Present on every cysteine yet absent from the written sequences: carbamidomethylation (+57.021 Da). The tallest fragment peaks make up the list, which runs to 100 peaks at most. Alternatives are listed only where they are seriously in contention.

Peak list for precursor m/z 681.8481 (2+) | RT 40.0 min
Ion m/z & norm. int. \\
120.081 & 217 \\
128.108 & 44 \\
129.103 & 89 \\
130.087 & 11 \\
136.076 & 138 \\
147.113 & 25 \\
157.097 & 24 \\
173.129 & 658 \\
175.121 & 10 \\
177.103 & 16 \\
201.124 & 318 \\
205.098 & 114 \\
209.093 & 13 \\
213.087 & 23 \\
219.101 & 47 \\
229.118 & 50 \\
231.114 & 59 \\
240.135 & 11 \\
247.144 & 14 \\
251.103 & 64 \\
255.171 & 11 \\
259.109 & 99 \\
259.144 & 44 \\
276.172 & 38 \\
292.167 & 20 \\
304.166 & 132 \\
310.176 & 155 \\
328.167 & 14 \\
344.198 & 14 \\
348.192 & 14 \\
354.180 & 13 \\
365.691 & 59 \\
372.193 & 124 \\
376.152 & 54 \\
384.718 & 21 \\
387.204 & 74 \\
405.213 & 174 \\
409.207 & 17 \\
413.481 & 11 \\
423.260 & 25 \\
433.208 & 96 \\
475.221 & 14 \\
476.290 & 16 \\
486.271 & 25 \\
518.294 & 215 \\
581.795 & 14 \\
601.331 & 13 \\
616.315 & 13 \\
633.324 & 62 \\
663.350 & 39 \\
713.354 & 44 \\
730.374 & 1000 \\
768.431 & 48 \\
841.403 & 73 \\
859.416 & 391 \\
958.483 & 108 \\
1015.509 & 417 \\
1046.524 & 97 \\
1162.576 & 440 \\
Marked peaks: 304.166 = y2, 518.294 = y4, 365.691 = y6 2+, 859.416 = y7, 1015.509 = y9, 1162.576 = y10, 581.795 = y10 2+, 201.124 = b2, 348.192 = b3, 405.213 = b4, 633.324 = b6, 730.374 = b7, 958.483 = b9, 713.354 = y6-NH3, 841.403 = y7-H2O, 387.204 = b4-H2O, 486.271 = b5-H2O, 173.129 = a2, 129.103 = int. GV-CO, 157.097 = int. GV, 177.103 = int. FG-CO, 205.098 = int. FG, 213.087 = int. PD, 229.118 = int. VE, 247.144 = int. VF, 433.208 = int. FGVE, 120.081 = imm(F)
Interpretation: TVFGVEPDLTRE (99%)
Mods: none
Chemical formula: C60H95N15O21
Calculated mass: 1361.6827 Da
Mass error: -0.8 ppm
Bonds covered: 9 of 11
Source protein: Cytosolic non-specific dipeptidase (CNDP2, Q96KP4)
Location: 403-414
Protein's organism: Homo sapiens
Precursor neutral mass: 1361.682 Da

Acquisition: Species: Homo sapiens. The fragmentation method was HCD.